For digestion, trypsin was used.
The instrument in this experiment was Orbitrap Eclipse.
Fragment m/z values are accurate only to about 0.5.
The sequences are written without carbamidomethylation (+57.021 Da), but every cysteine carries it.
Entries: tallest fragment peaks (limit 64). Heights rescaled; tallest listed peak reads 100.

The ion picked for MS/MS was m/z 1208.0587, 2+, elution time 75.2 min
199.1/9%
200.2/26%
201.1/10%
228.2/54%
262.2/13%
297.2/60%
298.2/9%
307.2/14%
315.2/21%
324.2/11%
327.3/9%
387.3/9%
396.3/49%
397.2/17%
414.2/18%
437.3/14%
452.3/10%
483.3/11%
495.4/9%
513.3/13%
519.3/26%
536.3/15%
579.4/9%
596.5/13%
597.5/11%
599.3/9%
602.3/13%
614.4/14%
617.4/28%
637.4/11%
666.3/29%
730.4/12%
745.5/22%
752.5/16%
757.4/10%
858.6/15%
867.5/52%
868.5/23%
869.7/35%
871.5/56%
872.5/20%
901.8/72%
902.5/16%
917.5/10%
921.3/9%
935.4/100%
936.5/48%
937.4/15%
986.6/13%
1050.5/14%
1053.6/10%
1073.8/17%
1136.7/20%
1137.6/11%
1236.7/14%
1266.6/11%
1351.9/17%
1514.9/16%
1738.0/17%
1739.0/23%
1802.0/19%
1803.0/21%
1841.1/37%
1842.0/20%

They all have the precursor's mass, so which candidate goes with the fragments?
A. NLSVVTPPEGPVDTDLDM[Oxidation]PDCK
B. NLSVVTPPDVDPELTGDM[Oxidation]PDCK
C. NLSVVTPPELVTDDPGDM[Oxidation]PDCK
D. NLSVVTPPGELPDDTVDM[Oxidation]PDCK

Which one? C, NLSVVTPPELVTDDPGDM[Oxidation]PDCK. In terms of matched b and y ions, the counts are 12 for A, 12 for B, 14 for C and 11 for D.

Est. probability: 0.99
Matched peaks: [(200.2, "a2"), (228.2, "b2"), (297.2, "b3-H2O"), (307.2, "y2"), (315.2, "b3"), (396.3, "b4-H2O"), (414.2, "b4"), (495.4, "b5-H2O"), (513.3, "b5"), (519.3, "y4"), (596.5, "b6-H2O"), (614.4, "b6"), (666.3, "y5"), (901.8, "y16^2"), (917.5, "y8-H2O"), (935.4, "y8"), (936.5, "y8+i"), (1050.5, "y9 or b10"), (1266.6, "y11")]